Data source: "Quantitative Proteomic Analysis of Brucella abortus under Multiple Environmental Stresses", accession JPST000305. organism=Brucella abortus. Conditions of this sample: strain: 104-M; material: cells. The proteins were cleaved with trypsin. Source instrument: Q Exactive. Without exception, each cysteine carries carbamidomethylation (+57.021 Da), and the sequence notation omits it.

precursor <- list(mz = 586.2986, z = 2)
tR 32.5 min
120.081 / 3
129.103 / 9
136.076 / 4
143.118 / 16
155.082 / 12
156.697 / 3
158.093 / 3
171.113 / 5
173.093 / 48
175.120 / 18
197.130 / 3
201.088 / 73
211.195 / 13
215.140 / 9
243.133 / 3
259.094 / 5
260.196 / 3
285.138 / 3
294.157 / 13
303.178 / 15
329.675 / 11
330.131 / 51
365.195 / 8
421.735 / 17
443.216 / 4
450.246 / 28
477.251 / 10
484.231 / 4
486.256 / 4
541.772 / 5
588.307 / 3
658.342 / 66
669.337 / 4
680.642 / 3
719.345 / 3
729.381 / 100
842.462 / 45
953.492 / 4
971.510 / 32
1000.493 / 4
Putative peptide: AEELAAHFGAR, probability 99%
Mods: none
Formula: C51H78N16O16
Cleavages seen: 8 of 10
Organism: Brucella abortus
Annotation: y1 (175.120), y3 (303.178), y4 (450.246), y5^2+ (294.157), y6 (658.342), y6^2+ (329.675), y7 (729.381), y7^2+ (365.195), y8 (842.462), y8^2+ (421.735), y9 (971.510), y9^2+ (486.256), b2 (201.088), b3 (330.131), b4 (443.216), y1-NH3 (158.093), y9-H2O (953.492), y9-H2O^2+ (477.251), y10-H2O^2+ (541.772), a2 (173.093), int(EL-CO) (215.140), int(EL) (243.133), int(EE) (259.094), int(HF) (285.138), imm F (120.081)